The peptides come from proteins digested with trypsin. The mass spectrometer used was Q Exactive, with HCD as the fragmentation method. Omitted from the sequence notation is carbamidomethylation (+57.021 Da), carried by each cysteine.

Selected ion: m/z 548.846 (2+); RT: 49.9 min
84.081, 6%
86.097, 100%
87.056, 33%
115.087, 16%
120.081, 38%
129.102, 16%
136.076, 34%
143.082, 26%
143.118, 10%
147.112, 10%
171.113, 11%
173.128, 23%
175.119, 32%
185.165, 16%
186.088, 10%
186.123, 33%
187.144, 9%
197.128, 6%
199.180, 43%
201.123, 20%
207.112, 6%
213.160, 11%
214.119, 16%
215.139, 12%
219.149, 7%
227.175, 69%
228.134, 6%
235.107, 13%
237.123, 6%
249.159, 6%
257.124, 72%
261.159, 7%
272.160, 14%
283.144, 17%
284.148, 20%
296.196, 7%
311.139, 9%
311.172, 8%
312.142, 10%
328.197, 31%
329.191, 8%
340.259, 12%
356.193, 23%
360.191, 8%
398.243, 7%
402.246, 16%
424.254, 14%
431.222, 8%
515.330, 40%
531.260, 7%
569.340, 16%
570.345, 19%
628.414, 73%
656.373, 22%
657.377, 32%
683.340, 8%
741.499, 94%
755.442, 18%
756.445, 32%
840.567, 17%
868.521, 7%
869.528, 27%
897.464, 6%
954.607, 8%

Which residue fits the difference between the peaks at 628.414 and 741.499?
Taking the difference yields 113.085, in agreement with leucine or isoleucine (L/I), residue mass 113.084.

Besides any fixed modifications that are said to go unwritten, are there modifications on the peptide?
Negative.

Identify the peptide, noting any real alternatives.
AANVLLINIR, probability 99%

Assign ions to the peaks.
{"175.119": "y1", "402.246": "y3", "515.330": "y4", "628.414": "y5", "741.499": "y6", "840.567": "y7", "954.607": "y8", "143.082": "b2", "257.124": "b3", "356.193": "b4", "115.087": "a2", "328.197": "a4", "398.243": "int(ANVL)", "86.097": "imm(L/I)", "87.056": "imm(N)"}
Probable second peptide in the scan: ILIVSPLPSR (2+, m/z 547.85): b2 227.175, b3 340.259, y5 569.340, y6 656.373, y7 755.442, y8 868.521